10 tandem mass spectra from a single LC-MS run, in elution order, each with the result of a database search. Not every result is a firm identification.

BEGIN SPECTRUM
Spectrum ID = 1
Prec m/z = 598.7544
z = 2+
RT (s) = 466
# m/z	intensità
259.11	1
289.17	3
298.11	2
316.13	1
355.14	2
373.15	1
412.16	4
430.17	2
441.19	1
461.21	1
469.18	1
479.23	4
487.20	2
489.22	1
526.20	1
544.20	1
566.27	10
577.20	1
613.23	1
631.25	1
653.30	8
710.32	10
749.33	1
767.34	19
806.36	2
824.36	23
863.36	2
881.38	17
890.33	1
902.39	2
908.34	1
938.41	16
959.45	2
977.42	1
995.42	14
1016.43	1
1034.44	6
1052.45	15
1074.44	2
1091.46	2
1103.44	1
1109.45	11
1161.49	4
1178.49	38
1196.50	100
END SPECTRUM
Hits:
1) SGGGGGGGGSSW[Trp->Kynurenin]GGR (prob. 90%)
Calculated mass: 1195.4966 Da
Matched intensity: 84%
Bonds covered: 12 of 14
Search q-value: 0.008
Protein's organism: Homo sapiens
Measured neutral mass: 1195.494 Da
Order not fixed by the main ion series: G13-R15
Labelled peaks: b4 at 259.11; y3 at 289.17; b5-H2O at 298.11; b6-H2O at 355.14; b6 at 373.15; b7-H2O at 412.16; b7 at 430.17; y10++ at 441.19; b8-H2O at 469.18; y4 at 479.23; b8 at 487.20; y12-H2O++ at 489.22; b9-H2O at 526.20; y5 at 566.27; b10-H2O at 613.23; b10 at 631.25; y6 at 653.30; y7 at 710.32; y8-H2O at 749.33; y8 at 767.34; y9-H2O at 806.36; y9 at 824.36; y10-H2O at 863.36; y10 at 881.38; b12-H2O at 890.33; b12 at 908.34; y11 at 938.41; y12-H2O at 977.42; y12 at 995.42; y13-H2O at 1034.44; y13 at 1052.45; y14-H2O at 1091.46; y14 at 1109.45; prec at 1196.50

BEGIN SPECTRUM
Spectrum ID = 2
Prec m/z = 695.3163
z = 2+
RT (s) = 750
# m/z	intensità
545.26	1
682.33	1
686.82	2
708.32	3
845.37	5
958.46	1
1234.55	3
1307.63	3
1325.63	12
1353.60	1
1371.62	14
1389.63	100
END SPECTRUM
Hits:
1) [Acetyl]-LM[Oxidation]ELHGEGSSSGK (prob. 40%)
Measured neutral mass: 1388.618 Da
Labelled peaks: b4 at 545.26; b5 at 682.33; prec-NH3++ at 686.82; y8 at 708.32; y9 at 845.37; y10 at 958.46; y12 at 1234.55; prec at 1389.63

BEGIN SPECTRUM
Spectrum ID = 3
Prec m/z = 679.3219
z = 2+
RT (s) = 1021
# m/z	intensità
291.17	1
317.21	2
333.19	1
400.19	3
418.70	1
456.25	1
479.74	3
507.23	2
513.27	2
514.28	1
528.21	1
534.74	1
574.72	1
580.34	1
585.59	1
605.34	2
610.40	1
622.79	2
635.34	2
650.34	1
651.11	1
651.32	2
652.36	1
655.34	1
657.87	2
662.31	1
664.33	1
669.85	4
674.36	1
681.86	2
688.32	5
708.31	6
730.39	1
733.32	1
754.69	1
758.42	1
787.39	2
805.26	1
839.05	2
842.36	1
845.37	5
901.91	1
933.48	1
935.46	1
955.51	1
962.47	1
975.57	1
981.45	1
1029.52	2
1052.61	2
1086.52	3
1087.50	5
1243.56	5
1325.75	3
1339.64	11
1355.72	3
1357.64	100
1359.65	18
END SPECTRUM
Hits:
1) [Delta:H(2)C(2)]-LMELHGEGSSSGK (prob. 25%)
Measured neutral mass: 1356.629 Da
Labelled peaks: y3 at 291.17; b3 at 400.19; b7++ at 418.70; b4 at 513.27; b5 at 650.34; y8 at 708.31; y9 at 845.37; y11 at 1087.50; prec at 1357.64

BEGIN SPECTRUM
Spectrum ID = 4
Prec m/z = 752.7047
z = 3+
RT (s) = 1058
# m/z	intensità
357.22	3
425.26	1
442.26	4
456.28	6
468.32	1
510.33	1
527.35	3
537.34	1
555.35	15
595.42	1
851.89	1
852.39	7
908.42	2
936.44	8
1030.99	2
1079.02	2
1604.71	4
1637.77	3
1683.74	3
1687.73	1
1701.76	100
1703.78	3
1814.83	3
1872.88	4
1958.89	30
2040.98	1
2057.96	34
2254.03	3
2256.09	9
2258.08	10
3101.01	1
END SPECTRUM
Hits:
1) VVVSGLPPSGSW[Dioxidation]QDLKDHM[Oxidation]R (prob. 30%)
Measured neutral mass: 2255.092 Da
Labelled peaks: b5 at 442.26; a6 at 527.35; b6-H2O at 537.34; b6 at 555.35; y16++ at 936.44; y19++ at 1079.02; y13 at 1604.71; y14-CH4SO at 1637.77; y14-H2O at 1683.74; y14 at 1701.76; y15 at 1814.83; y17 at 1958.89; y18 at 2057.96; prec at 2256.09

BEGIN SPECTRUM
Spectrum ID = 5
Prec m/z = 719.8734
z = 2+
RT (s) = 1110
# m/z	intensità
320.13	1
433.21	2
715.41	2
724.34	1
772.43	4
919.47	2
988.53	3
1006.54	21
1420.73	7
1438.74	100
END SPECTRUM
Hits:
1) [Acetyl]-YNIPHGPVVGSTR (prob. 35%)
Measured neutral mass: 1437.732 Da
Labelled peaks: b2 at 320.13; b3 at 433.21; y7 at 715.41; b6 at 724.34; y8 at 772.43; y10-H2O at 988.53; y10 at 1006.54; prec at 1438.74

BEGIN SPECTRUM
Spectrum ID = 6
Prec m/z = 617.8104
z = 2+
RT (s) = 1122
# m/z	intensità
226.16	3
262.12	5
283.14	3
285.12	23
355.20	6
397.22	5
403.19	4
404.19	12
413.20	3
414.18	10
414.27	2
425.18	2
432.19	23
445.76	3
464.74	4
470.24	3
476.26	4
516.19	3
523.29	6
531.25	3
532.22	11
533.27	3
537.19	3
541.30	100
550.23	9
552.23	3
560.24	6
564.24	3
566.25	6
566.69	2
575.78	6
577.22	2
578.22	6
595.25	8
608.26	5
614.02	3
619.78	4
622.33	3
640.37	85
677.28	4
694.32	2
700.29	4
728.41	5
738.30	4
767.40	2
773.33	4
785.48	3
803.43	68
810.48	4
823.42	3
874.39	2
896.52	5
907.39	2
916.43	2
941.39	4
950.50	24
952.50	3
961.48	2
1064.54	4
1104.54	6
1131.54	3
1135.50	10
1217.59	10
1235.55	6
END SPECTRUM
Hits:
1) [Acetyl]-AGNFYVPAEPK (prob. 80%)
Measured neutral mass: 1233.606 Da
Labelled peaks: y2-H2O at 226.16; internal NF at 262.12; b3 at 285.12; y3-H2O at 355.20; a4 at 404.19; b4-H2O at 414.18; internal NFY at 425.18; b4 at 432.19; y5-H2O at 523.29; y5 at 541.30; b5-NH3 at 578.22; b5 at 595.25; y6 at 640.37; b6 at 694.32; y7 at 803.43; y8 at 950.50; y9 at 1064.54; y10-NH3 at 1104.54

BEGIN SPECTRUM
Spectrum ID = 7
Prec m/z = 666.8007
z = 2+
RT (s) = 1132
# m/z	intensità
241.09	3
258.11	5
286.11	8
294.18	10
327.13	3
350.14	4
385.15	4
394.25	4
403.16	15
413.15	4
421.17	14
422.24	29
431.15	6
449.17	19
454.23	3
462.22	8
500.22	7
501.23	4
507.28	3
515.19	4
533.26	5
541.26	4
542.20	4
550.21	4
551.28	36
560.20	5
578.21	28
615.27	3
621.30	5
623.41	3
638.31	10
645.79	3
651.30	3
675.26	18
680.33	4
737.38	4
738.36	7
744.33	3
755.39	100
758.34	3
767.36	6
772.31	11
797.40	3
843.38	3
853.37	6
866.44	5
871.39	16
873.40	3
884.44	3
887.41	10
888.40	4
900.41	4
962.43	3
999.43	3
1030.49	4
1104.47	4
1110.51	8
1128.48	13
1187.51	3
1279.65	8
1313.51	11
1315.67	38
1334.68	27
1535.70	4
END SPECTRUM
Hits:
1) [Acetyl]-ADGYEPPVQESV (prob. 70%)
Measured neutral mass: 1331.587 Da
Labelled peaks: a3 at 258.11; b3 at 286.11; internal PPV at 294.18; internal GYE at 350.14; a4 at 421.17; internal PPVQ at 422.24; b4-H2O at 431.15; b4 at 449.17; y4 at 462.22; internal PVQES at 541.26; internal PPVQE at 551.28; b5-H2O at 560.20; b5 at 578.21; internal PPVQES at 638.31; b6 at 675.26; y7-H2O at 737.38; y7-NH3 at 738.36; y7 at 755.39; b7 at 772.31; a8 at 843.38; b8-H2O at 853.37; y8-H2O at 866.44; b8 at 871.39; y8 at 884.44; b9 at 999.43; y9-NH3 at 1030.49; b10 at 1128.48

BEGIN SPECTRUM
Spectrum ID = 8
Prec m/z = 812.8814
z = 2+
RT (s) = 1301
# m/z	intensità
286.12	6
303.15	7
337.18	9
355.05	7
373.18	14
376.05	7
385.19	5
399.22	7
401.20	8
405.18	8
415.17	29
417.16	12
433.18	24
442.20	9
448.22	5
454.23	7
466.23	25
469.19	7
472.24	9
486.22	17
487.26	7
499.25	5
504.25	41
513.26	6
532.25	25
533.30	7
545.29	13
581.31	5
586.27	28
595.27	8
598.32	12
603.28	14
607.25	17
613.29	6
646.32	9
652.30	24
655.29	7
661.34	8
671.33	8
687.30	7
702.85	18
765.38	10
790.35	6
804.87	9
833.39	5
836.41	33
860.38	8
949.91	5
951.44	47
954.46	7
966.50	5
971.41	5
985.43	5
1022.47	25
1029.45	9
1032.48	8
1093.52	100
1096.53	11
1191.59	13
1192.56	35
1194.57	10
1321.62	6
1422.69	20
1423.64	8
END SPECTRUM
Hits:
1) MATEVAADALGEEW[Trp->Kynurenin]K (prob. 90%)
Calculated mass: 1623.7450 Da
Matched intensity: 57%
Bonds covered: 12 of 14
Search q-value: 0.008
Protein's organism: Homo sapiens
Measured neutral mass: 1623.748 Da
Order not fixed by the main ion series: M1-A2, W14-K15
Labelled peaks: b3-H2O at 286.12; y2 at 337.18; internal ATEV at 401.20; a4 at 405.18; b4-H2O at 415.17; b4 at 433.18; y3-H2O at 448.22; y3 at 466.23; a5 at 504.25; b5 at 532.25; y4 at 595.27; b6 at 603.28; y5 at 652.30; y6 at 765.38; y7 at 836.41; b9 at 860.38; y8 at 951.44; y9 at 1022.47; y10 at 1093.52; y11 at 1192.56; y12 at 1321.62; y13 at 1422.69

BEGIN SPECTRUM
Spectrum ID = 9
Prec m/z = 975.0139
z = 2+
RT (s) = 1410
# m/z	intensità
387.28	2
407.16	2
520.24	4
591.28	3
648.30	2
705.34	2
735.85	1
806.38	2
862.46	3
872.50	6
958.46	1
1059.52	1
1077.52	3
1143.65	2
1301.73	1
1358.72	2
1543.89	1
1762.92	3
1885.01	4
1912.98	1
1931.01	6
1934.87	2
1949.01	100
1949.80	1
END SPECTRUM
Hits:
1) SVGM[Dioxidation]IAGGTGITPM[Oxidation]LQVIR (prob. 85%)
Calculated mass: 1948.0122 Da
Matched intensity: 87%
Bonds covered: 9 of 18
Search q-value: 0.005
Protein's organism: Homo sapiens
Measured neutral mass: 1948.013 Da
Order not fixed by the main ion series: S1-V2, G3-M4, G10-T12, P13-Q16, V17-R19
Labelled peaks: y3 at 387.28; b4 at 407.16; b5 at 520.24; b6 at 591.28; b7 at 648.30; b8 at 705.34; b9 at 806.38; y7 at 872.50; b11-H2O at 958.46; b12-H2O at 1059.52; b12 at 1077.52; y10 at 1143.65; y12 at 1301.73; y13 at 1358.72; y17 at 1762.92; prec at 1949.01

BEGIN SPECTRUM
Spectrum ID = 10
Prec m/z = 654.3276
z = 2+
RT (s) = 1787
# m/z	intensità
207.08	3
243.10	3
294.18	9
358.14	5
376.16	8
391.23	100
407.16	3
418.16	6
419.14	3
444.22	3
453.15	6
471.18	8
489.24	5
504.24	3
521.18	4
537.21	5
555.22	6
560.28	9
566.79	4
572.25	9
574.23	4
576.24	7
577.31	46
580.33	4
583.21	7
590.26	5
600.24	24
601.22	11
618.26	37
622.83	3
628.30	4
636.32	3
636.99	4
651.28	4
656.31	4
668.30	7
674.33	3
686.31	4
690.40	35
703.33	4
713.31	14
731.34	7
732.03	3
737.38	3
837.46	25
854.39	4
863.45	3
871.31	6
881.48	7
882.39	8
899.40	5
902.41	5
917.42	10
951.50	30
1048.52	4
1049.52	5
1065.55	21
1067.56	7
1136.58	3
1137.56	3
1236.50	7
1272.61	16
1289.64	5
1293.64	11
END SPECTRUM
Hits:
1) [Acetyl]-EANNFLWPFK (prob. 90%)
Calculated mass: 1306.6346 Da
Matched intensity: 64%
Bonds covered: 8 of 9
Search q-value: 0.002
Protein's organism: Homo sapiens
Measured neutral mass: 1306.641 Da
Order not fixed by the main ion series: F9-K10
Labelled peaks: y2 at 294.18; internal NNF at 376.16; y3 at 391.23; b4 at 471.18; internal NNFL at 489.24; y4-NH3 at 560.28; y4 at 577.31; a5 at 590.26; b5-H2O at 600.24; b5-NH3 at 601.22; b5 at 618.26; y5 at 690.40; b6 at 731.34; y6 at 837.46; b7-H2O at 899.40; b7 at 917.42; y7 at 951.50; y8-NH3 at 1048.52; y8-NH3 isotope at 1049.52; y8 at 1065.55; y9 at 1136.58

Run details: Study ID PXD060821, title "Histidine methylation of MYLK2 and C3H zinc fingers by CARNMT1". Species listed for the study: Caenorhabditis elegans and Homo sapiens. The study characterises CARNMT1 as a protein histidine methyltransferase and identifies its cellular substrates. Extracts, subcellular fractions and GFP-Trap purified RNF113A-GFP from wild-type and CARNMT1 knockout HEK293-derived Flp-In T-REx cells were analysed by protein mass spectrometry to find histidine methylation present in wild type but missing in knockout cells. Conditions of this sample: strain: Flp-In T-REx 293 (HEK293-derived). The peptides result from digestion with trypsin. The instrument in this experiment was timsTOF Pro.